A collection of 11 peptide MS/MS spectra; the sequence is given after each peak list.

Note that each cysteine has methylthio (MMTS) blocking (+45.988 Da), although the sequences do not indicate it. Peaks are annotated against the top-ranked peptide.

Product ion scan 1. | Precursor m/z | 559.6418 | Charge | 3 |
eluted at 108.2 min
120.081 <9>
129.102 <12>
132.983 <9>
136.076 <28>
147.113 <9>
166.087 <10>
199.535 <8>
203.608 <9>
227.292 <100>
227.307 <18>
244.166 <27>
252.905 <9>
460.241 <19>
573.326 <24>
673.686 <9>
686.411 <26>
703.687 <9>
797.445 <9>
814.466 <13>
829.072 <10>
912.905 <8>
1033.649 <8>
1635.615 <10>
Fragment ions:
147.113,y1 +K
244.166,y2 +P
460.241,y4 +SE
573.326,y5 +I
686.411,y6 +L
814.466,y7 +Q
129.102,y1-H2O
797.445,y7-NH3
136.076,imm. Y
Sequence: LSAVESYLQLISEPK
Conf.: 90%
Modified residues: none | Monoisotopic mass: 1675.9033 Da

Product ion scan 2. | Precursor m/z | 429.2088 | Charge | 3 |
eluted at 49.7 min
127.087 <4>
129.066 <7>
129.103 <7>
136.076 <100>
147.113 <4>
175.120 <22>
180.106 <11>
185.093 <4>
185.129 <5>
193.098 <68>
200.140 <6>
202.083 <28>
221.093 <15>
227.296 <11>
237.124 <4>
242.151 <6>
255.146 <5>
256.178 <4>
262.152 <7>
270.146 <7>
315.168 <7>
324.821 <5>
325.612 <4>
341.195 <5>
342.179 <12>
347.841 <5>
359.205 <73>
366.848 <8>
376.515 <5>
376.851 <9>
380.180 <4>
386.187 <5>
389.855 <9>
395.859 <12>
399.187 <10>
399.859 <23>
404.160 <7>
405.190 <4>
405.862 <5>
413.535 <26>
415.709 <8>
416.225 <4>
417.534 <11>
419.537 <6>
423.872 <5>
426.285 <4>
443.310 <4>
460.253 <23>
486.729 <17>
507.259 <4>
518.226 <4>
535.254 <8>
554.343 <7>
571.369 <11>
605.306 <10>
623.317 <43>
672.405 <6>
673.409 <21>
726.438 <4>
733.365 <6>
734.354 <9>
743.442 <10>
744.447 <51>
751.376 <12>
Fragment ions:
175.120,y1 +R
262.152,y2 +S
359.205,y3 +P
180.106,y3 2+
460.253,y4 +T
623.317,y5 +Y
751.376,y6 +Q
221.093,b2 +GY
535.254,b5 +SNI
341.195,y3-H2O
342.179,y3-NH3
605.306,y5-H2O
733.365,y6-H2O
734.354,y6-NH3
404.160,b4-H2O
518.226,b5-NH3
193.098,a2
507.259,a5
185.093,int. PS
202.083,int. SN
242.151,int. IQ
315.168,int. SNI
136.076,imm. Y
Sequence: GYSNIQYTPSR
Conf.: 99%
Modified residues: none | Monoisotopic mass: 1284.6099 Da

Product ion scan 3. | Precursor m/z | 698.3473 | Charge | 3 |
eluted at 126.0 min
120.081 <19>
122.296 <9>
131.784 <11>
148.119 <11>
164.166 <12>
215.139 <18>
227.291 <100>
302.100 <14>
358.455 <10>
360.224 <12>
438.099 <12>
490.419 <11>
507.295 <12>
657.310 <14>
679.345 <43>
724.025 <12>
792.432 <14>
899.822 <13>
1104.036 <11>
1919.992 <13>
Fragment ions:
360.224,y3 +NVK
507.295,y4 +F
679.345,y6 +GD
792.432,y7 +I
657.310,b6
215.139,a2
302.100,int. DEG
120.081,imm. F
Sequence: EIDEGLLSELDSIGDFNVK
Conf.: 90%
Modified residues: none | Monoisotopic mass: 2092.0212 Da

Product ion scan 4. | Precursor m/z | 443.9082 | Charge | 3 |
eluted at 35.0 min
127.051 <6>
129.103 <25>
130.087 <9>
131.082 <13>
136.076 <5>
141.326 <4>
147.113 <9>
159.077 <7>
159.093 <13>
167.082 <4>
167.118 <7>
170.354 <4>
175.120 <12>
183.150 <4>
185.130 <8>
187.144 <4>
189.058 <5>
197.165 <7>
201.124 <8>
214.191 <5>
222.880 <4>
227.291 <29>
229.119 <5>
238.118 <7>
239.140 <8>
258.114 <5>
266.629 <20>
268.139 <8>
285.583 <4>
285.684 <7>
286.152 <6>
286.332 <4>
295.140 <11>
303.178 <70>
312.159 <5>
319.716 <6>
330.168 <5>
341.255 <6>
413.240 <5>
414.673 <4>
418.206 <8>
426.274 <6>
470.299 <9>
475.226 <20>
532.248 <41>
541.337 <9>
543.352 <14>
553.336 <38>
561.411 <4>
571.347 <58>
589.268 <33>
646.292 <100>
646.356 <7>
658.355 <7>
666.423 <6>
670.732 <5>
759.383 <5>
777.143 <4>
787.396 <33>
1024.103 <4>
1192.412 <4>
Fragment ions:
175.120,y1 +R
303.178,y2 +Q
418.206,y3 +D
475.226,y4 +G
238.118,y4 2+
532.248,y5 +G
266.629,y5 2+
589.268,y6 +G
295.140,y6 2+
646.292,y7 +G
759.383,y8 +L
341.255,b3 +KIV
470.299,b4 +E
571.347,b5 +T
286.152,y2-NH3
258.114,y5-NH3 2+
553.336,b5-H2O
666.423,b6-H2O
214.191,a2
543.352,a5
201.124,int. VE-CO
229.119,int. VE
312.159,int. VET-H2O
330.168,int. VET
Sequence: KIVETLGGGGDQR
Conf.: 99%
Modified residues: none | Monoisotopic mass: 1328.7048 Da

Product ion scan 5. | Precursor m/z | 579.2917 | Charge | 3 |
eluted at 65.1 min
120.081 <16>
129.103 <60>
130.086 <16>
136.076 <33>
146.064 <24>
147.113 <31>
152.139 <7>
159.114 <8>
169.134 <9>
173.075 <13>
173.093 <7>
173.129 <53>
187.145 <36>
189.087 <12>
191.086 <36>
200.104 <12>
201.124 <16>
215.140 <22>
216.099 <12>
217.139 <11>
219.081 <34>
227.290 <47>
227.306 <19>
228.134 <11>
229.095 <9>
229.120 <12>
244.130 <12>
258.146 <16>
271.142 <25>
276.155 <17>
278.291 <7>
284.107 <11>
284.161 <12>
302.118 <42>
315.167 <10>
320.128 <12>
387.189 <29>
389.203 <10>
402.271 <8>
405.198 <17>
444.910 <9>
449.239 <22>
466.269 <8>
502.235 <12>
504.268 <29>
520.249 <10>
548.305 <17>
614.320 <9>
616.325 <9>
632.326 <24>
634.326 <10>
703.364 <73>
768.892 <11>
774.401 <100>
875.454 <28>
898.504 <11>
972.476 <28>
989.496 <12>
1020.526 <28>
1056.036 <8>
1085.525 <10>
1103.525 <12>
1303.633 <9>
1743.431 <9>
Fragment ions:
147.113,y1 +K
276.155,y2 +E
405.198,y3 +E
504.268,y4 +V
632.326,y5 +Q
703.364,y6 +A
774.401,y7 +A
875.454,y8 +T
989.496,y9 +N
1103.525,y10 +N
219.081,b2 +MS
320.128,b3 +T
520.249,b5 +IS
129.103,y1-H2O
130.086,y1-NH3
258.146,y2-H2O
387.189,y3-H2O
614.320,y5-H2O
972.476,y9-NH3
1085.525,y10-H2O
302.118,b3-H2O
502.235,b5-H2O
191.086,a2
173.093,int. TA
173.129,int. IS-CO
187.145,int. TI-CO
189.087,int. ST
200.104,int. AQ
201.124,int. IS
215.140,int. TI
216.099,int. NT
228.134,int. LN
229.095,int. NN
229.120,int. VE
244.130,int. TAA
271.142,int. AAQ
315.167,int. SLN
389.203,int. STIS
Sequence: MSTISLNNTAAQVEEK
Conf.: 99%
Modified residues: none | Monoisotopic mass: 1734.8458 Da

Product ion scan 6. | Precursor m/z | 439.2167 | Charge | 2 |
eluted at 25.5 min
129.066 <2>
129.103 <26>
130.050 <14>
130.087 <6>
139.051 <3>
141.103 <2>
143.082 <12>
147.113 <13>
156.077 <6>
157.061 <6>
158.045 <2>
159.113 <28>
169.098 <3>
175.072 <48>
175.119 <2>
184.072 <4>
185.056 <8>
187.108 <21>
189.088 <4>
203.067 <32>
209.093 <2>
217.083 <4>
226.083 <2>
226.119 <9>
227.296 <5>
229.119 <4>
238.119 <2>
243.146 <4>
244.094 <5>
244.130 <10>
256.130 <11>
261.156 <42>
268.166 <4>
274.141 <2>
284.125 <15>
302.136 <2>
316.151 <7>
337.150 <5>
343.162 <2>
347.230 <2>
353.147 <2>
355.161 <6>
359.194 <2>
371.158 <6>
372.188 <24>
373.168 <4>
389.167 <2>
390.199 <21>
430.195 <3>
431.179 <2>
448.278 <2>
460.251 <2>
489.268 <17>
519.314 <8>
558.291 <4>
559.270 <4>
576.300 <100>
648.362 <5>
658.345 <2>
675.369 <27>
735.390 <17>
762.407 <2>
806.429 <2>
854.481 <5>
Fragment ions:
147.113,y1 +K
261.156,y2 +N
390.199,y3 +E
489.268,y4 +V
576.300,y5 +S
675.369,y6 +V
762.407,y7 +S
203.067,b2 +DS
302.136,b3 +V
389.167,b4 +S
129.103,y1-H2O
130.087,y1-NH3
243.146,y2-H2O
244.130,y2-NH3
372.188,y3-H2O
373.168,y3-NH3
558.291,y5-H2O
559.270,y5-NH3
658.345,y6-NH3
185.056,b2-H2O
284.125,b3-H2O
371.158,b4-H2O
175.072,a2
274.141,a3
159.113,int. SV-CO
169.098,int. SV-H2O
187.108,int. SV
226.083,int. EN-H2O
229.119,int. VE
244.094,int. EN
316.151,int. SVE
343.162,int. VEN
430.195,int. SVEN
Sequence: DSVSVENK
Conf.: 99%
Modified residues: none | Monoisotopic mass: 876.4189 Da

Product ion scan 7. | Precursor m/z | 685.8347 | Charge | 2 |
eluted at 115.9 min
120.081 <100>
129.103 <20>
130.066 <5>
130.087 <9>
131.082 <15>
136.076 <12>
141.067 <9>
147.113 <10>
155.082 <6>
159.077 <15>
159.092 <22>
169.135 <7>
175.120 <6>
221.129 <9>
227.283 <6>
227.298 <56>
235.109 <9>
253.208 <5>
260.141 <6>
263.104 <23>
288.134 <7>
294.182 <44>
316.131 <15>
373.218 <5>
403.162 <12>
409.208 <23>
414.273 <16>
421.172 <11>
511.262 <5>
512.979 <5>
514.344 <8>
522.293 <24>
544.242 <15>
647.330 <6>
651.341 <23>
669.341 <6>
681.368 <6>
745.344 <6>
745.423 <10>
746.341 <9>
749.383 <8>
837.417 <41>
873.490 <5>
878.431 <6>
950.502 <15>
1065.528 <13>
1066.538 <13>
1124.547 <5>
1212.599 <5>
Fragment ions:
147.113,y1 +K
294.182,y2 +F
409.208,y3 +D
522.293,y4 +L
651.341,y5 +E
837.417,y6 +W
950.502,y7 +L
1065.528,y8 +D
1212.599,y9 +F
159.077,b2 +GT
421.172,b4 +FD
129.103,y1-H2O
130.087,y1-NH3
141.067,b2-H2O
288.134,b3-H2O
403.162,b4-H2O
131.082,a2
235.109,int. FD-CO
263.104,int. FD
316.131,int. WE
544.242,int. DLWE
120.081,imm. F
159.092,imm. W
1066.538,y8 isotope
Sequence: GTFDLWELDFK
Conf.: 99%
Modified residues: none | Monoisotopic mass: 1369.6554 Da

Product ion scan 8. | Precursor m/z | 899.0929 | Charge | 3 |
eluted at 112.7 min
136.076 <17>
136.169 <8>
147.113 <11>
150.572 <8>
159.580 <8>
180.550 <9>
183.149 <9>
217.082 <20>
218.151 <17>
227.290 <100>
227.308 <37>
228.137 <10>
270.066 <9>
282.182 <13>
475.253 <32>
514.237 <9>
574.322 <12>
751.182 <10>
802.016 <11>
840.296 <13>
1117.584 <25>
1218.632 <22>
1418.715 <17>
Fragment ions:
147.113,y1 +K
218.151,y2 +A
475.253,y5 +AAD
574.322,y6 +V
1117.584,y11
1218.632,y12 +T
1418.715,y14 +AE
217.082,b2 +TD
840.296,b7
282.182,int. PLA
Sequence: TDCTMLEINPLAETSTNQLVAADAK
Conf.: 90%
Modified residues: only the fixed ones | Monoisotopic mass: 2694.2551 Da

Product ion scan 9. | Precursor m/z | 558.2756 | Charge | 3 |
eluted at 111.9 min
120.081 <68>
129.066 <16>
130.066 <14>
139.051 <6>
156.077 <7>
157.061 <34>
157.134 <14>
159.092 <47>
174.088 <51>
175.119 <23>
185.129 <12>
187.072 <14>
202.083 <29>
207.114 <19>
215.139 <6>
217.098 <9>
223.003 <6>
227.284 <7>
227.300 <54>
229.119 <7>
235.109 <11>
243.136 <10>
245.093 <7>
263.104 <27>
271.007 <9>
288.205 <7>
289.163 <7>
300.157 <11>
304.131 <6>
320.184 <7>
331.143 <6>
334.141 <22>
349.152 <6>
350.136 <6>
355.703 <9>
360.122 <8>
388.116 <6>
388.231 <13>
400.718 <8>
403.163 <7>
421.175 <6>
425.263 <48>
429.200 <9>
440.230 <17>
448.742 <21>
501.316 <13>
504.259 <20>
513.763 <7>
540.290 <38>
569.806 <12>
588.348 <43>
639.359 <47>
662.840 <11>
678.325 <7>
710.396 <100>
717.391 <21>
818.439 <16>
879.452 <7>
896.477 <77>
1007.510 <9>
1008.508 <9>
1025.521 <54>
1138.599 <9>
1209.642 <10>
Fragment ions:
175.119,y1 +R
288.205,y2 +L
425.263,y3 +H
540.290,y4 +D
639.359,y5 +V
320.184,y5 2+
710.396,y6 +A
355.703,y6 2+
896.477,y7 +W
448.742,y7 2+
1025.521,y8 +E
1138.599,y9 +L
569.806,y9 2+
1209.642,y10 +A
662.840,y11 2+ +D
202.083,b2 +NS
349.152,b3 +F
879.452,y7-NH3
440.230,y7-NH3 2+
1007.510,y8-H2O
504.259,y8-H2O 2+
331.143,b3-H2O
174.088,a2
157.134,int. AL-CO
185.129,int. AL
187.072,int. DA
207.114,int. SF-CO
215.139,int. LE-CO
217.098,int. SF-H2O
235.109,int. SF
243.136,int. LE
263.104,int. FD
300.157,int. DAL
334.141,int. FDA
350.136,int. SFD
421.175,int. SFDA
429.200,int. DALE
120.081,imm. F
159.092,imm. W
1008.508,y8-H2O isotope
Sequence: NSFDALEWAVDHLR
Conf.: 99%
Modified residues: none | Monoisotopic mass: 1671.8005 Da

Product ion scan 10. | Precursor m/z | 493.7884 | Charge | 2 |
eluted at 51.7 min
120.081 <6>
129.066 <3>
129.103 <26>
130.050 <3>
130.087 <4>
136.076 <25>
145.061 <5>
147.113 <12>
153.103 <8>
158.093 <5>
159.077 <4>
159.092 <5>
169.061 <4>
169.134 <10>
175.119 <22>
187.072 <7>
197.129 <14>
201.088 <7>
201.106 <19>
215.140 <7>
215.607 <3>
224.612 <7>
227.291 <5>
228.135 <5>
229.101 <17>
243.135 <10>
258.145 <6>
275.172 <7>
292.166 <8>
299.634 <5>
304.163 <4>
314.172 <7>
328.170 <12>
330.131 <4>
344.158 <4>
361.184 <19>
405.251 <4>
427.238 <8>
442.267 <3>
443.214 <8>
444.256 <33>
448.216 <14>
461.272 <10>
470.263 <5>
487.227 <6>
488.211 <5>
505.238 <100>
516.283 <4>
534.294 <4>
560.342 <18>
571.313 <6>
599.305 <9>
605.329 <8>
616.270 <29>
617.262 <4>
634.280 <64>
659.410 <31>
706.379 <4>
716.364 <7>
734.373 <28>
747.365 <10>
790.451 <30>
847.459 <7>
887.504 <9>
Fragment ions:
147.113,y1 +K
275.172,y2 +Q
461.272,y4 +SV
560.342,y5 +V
659.410,y6 +V
790.451,y7 +M
887.504,y8 +P
444.256,y8 2+
197.129,b2 +VP
328.170,b3 +M
427.238,b4 +V
129.103,y1-H2O
130.087,y1-NH3
258.145,y2-NH3
169.134,a2
Sequence: VPMVVSVQK
Conf.: 99%
Modified residues: none | Monoisotopic mass: 985.5630 Da

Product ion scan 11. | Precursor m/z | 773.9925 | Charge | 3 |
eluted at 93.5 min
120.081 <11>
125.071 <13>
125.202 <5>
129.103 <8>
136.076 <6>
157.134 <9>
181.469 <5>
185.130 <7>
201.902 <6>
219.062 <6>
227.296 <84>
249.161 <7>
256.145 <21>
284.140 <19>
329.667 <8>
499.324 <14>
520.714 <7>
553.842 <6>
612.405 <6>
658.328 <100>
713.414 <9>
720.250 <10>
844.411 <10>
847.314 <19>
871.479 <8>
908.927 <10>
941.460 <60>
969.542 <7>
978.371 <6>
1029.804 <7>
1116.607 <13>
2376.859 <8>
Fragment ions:
658.328,y6
329.667,y6 2+
844.411,y7 +W
941.460,y8 +P
847.314,b7
219.062,a2
256.145,int. PW-CO
284.140,int. PW
Sequence: CPEEGWVMQDGTPWPGNNTR
Conf.: 90%
Modified residues: only the fixed ones | Monoisotopic mass: 2318.9507 Da

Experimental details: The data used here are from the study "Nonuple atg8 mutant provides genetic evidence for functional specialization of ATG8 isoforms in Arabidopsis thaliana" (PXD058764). Organism(s): Arabidopsis thaliana. Proteins were cut into peptides with trypsin. Acquisition: HCD on Orbitrap Exploris 480.